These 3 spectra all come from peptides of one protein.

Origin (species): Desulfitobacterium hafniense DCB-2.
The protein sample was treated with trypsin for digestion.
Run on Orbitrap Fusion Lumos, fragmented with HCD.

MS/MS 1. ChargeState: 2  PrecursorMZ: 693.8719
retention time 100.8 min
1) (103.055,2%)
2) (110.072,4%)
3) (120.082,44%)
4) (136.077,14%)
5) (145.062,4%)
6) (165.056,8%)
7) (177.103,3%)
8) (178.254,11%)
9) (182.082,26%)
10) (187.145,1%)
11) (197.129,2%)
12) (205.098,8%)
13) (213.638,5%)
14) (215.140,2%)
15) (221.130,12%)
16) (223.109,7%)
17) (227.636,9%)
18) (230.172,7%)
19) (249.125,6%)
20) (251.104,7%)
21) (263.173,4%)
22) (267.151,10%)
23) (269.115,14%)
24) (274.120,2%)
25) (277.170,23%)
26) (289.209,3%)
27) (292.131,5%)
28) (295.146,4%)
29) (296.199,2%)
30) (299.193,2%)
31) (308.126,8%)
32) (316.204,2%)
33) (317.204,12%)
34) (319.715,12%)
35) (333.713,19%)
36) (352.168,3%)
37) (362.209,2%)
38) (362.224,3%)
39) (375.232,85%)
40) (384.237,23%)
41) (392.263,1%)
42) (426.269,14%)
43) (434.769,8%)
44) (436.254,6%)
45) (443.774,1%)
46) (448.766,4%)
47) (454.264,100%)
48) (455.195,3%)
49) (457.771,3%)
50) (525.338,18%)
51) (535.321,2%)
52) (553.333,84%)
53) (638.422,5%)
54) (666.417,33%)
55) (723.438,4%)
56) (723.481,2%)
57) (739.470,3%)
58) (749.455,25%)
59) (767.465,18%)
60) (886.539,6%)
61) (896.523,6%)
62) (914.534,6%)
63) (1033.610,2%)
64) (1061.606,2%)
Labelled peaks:
* 110.07 = immonium H
* 120.08 = immonium F
* 136.08 = immonium Y
* 145.06 = GS internal
* 177.10 = FG-CO internal
* 182.08 = y_1
* 187.15 = IT-CO internal
* 197.13 = IT-H2O internal
* 205.10 = FG internal
* 215.14 = IT internal
* 221.13 = TF-CO internal
* 230.17 = intact tag
* 249.13 = TF internal
* 251.10 = y_2-H2O
* 267.15 = FF-CO internal
* 269.12 = y_2
* 274.12 = FGS-H2O internal
* 289.21 = a_1
* 292.13 = FGS internal
* 295.15 = FF internal
* 308.13 = y_3-H2O
* 317.20 = b_1
* 352.17 = FFG internal
* 362.21 = ITF internal
* 375.23 = b_5-H2O 2+
* 384.24 = b_5 2+
* 426.27 = a_2
* 436.25 = b_2-H2O
* 448.77 = b_6-H2O 2+
* 454.26 = b_2
* 455.20 = y_4-H2O
* 457.77 = b_6 2+
* 525.34 = a_3
* 535.32 = b_3-H2O
* 553.33 = b_3
* 638.42 = a_4
* 666.42 = b_4
* 739.47 = a_5
* 749.46 = b_5-H2O
* 767.47 = b_5
* 886.54 = a_6
* 896.52 = b_6-H2O
* 914.53 = b_6
* 1033.61 = a_7
* 1061.61 = b_7
Shortlist:
#1 [TMT6plex]-SHVITFFGSY (very strong)

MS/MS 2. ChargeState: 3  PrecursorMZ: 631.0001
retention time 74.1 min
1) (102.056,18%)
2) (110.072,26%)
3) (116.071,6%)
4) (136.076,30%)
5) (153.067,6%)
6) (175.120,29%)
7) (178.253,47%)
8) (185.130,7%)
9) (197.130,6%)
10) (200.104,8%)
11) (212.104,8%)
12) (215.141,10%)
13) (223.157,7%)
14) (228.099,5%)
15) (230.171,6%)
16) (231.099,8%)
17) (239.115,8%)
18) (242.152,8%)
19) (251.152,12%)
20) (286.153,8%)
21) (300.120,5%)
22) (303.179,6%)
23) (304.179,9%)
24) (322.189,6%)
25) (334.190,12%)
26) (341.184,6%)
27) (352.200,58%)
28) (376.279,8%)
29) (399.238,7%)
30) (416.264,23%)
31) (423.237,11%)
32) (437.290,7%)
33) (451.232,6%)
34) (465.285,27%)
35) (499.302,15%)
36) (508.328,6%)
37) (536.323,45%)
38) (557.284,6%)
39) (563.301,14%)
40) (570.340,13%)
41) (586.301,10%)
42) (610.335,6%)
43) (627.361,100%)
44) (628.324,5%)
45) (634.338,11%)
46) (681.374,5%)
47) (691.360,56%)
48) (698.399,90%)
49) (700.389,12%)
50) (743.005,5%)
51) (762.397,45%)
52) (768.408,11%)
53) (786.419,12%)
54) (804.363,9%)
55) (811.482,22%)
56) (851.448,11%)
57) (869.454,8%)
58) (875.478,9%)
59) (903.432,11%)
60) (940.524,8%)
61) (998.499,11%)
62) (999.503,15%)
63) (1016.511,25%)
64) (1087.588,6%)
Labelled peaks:
* 102.06 = immonium E
* 110.07 = immonium H
* 136.08 = immonium Y
* 175.12 = y_1
* 185.13 = LA internal
* 197.13 = b_2-H2O
* 200.10 = AGA internal
* 215.14 = b_2
* 223.16 = HL-CO internal
* 231.10 = TE internal
* 239.12 = TH internal
* 242.15 = LQ internal
* 251.15 = HL internal
* 286.15 = y_2-NH3
* 303.18 = y_2
* 322.19 = HLA internal
* 334.19 = b_3-H2O
* 352.20 = b_3
* 399.24 = y_3-NH3
* 416.26 = y_3
* 423.24 = THLA internal
* 437.29 = a_4
* 465.29 = b_4
* 499.30 = y_4-CH4SO
* 508.33 = a_5
* 536.32 = b_5
* 563.30 = y_4
* 570.34 = y_5-CH4SO
* 627.36 = y_6-CH4SO
* 634.34 = y_5
* 681.37 = b_6-H2O
* 691.36 = y_6
* 698.40 = y_7-CH4SO
* 762.40 = y_7
* 768.41 = b_7-H2O
* 786.42 = b_7
* 811.48 = y_8-CH4SO
* 869.45 = b_8-H2O
* 875.48 = y_8
* 940.52 = y_9-CH4SO
* 998.50 = b_9-H2O
* 1016.51 = b_9
Shortlist:
#1 LTHLAYSTEIAGAM[Oxidation]LQR (very strong)

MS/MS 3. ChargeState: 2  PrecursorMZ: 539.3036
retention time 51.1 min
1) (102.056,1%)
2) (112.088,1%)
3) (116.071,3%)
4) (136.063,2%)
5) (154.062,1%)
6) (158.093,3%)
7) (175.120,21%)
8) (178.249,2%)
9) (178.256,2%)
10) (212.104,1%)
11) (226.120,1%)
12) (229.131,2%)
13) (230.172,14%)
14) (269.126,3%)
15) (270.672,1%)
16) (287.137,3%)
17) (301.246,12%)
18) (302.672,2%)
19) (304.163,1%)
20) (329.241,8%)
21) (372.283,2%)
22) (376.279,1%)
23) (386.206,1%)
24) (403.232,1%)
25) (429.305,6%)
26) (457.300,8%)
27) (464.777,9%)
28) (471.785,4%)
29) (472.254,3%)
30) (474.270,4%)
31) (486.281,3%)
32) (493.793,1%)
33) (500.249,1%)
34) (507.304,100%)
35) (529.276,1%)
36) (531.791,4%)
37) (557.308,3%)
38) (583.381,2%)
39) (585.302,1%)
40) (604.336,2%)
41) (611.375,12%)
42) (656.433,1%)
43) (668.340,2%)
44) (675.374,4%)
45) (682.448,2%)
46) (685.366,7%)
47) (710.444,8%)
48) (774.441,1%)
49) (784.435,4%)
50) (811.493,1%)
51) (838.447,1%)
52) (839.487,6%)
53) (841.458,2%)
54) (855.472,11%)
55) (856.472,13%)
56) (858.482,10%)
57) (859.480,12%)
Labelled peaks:
* 102.06 = immonium E
* 112.09 = immonium R-NH3
* 158.09 = y_1-NH3
* 175.12 = y_1
* 230.17 = intact tag
* 287.14 = y_2-NH3
* 301.25 = a_1
* 304.16 = y_2
* 329.24 = b_1
* 386.21 = y_3-NH3
* 403.23 = y_3
* 429.31 = a_2
* 457.30 = b_2
* 474.27 = y_4
* 507.30 = parent-CH4SO 2+
* 557.31 = y_5-CH4SO
* 604.34 = b_3
* 611.38 = b_4-CH4SO
* 675.37 = b_4
* 685.37 = y_6-CH4SO
* 710.44 = b_5-CH4SO
* 774.44 = b_5
* 839.49 = b_6-CH4SO
Shortlist:
#1 [TMT6plex]-VQM[Oxidation]AVER (very strong)

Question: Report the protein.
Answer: Band 7 protein (Dhaf_0786, B8FWW4).

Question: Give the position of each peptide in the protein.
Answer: SHVITFFGSY (59-68), LTHLAYSTEIAGAMLQR (196-212), VQMAVER (233-239).

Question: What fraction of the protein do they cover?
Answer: The coverage comes to 34 of 280 residues, or 12%.